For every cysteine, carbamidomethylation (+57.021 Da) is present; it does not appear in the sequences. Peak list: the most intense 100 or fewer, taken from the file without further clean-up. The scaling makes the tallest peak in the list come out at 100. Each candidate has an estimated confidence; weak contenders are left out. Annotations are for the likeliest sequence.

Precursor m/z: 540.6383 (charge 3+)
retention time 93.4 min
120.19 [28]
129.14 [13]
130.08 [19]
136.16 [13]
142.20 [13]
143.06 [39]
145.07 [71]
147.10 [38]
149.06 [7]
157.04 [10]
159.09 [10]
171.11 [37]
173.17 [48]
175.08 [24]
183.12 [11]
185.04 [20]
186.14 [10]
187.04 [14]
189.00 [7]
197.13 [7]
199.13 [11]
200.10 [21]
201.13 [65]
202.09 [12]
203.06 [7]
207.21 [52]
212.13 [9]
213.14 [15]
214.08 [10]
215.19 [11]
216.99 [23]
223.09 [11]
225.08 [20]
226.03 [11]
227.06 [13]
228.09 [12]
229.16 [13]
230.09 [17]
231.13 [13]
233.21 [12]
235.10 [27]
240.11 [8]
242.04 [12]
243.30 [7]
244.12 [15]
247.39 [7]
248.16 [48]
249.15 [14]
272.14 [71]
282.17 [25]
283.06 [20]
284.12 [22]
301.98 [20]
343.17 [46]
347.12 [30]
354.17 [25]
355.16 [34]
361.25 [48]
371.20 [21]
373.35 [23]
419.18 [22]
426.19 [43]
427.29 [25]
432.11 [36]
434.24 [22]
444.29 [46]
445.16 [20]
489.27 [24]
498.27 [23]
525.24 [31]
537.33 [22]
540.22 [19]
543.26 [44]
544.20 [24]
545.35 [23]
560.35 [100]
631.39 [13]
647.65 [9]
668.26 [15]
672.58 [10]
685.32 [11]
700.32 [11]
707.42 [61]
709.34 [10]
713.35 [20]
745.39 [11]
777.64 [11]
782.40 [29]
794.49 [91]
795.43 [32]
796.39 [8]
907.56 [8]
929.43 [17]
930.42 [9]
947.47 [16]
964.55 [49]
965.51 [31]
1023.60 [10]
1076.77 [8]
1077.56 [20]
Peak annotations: 147.10 [y1 +K]; 248.16 [y2 +T]; 361.25 [y3 +I]; 489.27 [y4 +Q]; 560.35 [y5 +A]; 707.42 [y6 +F]; 794.49 [y7 +S]; 907.56 [y8 +L]; 964.55 [y9 +G]; 1077.56 [y10 +I]; 173.17 [b2 +TA]; 244.12 [b3 +A]; 444.29 [b5 +EA]; 543.26 [b6 +V]; 713.35 [b8 +IG]; 129.14 [y1-H2O]; 130.08 [y1-NH3]; 355.16 [b4-H2O]; 426.19 [b5-H2O]; 525.24 [b6-H2O]; 145.07 [a2]; 120.19 [immonium F]; 795.43 [y7 13C]; 965.51 [y9 13C]
ID: TAAEAVIGLSFAQITK (high)
Formula: C73H122N18O23 | Mass error: +0.0 ppm | Bond coverage: 13 of 15 | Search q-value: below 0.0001 | Order taken from the database: T1-A2, E4-A5

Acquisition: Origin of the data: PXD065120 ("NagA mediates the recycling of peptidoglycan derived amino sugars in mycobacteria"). Species: Mycolicibacterium smegmatis. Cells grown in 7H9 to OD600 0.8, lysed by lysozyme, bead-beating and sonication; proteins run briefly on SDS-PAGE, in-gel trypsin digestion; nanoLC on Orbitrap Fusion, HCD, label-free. Recorded for this sample: material: whole cells; medium: Middlebrook 7H9; time: mid-exponential phase (OD600 0.8); genotype: nagA deletion mutant. The protein sample was treated with trypsin for digestion. Instrument of acquisition: Orbitrap Fusion. Fragment masses are of low resolution, good to about 0.5 m/z.